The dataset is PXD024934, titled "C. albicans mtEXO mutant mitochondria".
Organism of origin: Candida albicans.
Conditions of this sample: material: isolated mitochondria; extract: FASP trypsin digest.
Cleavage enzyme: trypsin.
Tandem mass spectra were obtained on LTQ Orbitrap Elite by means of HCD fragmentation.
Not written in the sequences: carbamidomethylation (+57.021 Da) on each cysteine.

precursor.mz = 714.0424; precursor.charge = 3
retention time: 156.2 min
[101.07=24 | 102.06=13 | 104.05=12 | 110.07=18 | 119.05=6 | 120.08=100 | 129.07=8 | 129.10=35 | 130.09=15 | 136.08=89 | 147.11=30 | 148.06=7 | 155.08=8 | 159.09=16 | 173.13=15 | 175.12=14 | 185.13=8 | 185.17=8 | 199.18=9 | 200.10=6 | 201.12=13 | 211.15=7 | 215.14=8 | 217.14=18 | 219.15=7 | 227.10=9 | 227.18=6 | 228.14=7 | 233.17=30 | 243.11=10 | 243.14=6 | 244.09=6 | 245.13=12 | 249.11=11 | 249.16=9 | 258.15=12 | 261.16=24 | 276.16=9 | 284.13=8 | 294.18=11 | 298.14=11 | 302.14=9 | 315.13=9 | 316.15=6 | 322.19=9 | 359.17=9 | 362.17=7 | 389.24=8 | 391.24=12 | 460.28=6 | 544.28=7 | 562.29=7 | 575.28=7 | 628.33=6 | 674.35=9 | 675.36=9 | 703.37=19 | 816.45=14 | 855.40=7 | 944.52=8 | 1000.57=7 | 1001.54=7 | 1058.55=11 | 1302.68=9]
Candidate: IFVDSIYPFNQLDQAIEK - confident, 99%
Elemental formula: C100H150N22O30
Precursor error: +7.7 ppm
Intensity explained: 72%
Protein match: Yim1p (YIM1, Q5AHE9)
Position in protein: 328-345
Taxon: Candida albicans
Measured neutral mass: 2139.105 Da
Labelled peaks: imm F at 120.08, imm Y at 136.08, y1-18 at 129.10, a2 at 233.17, y1 at 147.11, b2 at 261.16, imm Q at 101.07, y6 at 703.37, PF-28 internal at 217.14, y1-17 at 130.09, SI-28 internal at 173.13, y7 at 816.45, imm E at 102.06, SI internal at 201.12, y2-18 at 258.15, PF internal at 245.13, y9 at 1058.55, DSI-18 internal at 298.14, NQ internal at 243.11, PFN internal at 359.17, y11 at 1302.68, y2 at 276.16, VDS internal at 302.14, DQA internal at 315.13, VDS-18 internal at 284.13, y8 at 944.52, AI internal at 185.13, y3 at 389.24, IE-28 internal at 215.14, FVD internal at 362.17, b5 at 562.29, b5-18 at 544.28, y4 at 460.28, DSI internal at 316.15, QA internal at 200.10, IE internal at 243.14, DQ internal at 244.09